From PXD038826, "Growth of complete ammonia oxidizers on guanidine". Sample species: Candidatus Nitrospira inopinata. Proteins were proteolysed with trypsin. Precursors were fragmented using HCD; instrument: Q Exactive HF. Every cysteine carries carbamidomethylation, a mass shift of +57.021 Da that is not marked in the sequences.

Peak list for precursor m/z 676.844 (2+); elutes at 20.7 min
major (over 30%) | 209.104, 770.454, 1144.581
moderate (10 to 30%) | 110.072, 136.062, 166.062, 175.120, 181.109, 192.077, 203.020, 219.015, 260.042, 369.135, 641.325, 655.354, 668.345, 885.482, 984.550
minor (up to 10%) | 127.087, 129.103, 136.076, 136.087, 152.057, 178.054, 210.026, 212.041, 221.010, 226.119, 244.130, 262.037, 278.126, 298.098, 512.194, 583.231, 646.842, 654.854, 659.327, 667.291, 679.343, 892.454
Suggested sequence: AHCVDPQTVLGR
How sure: 99%
Calculated mass: 1351.6667 Da; Cleavages seen: 6 of 11; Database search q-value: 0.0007; Protein's organism: Candidatus Nitrospira; Measured neutral mass: 1351.673 Da
Annotation:
110.072: imm. H
175.120: y1
181.109: a2
209.104: b2
226.119: internal PQ
298.098: internal HC
369.135: b3
512.194: internal HCVD
583.231: b5
641.325: y11^2
770.454: y7
885.482: y8
984.550: y9
1144.581: y10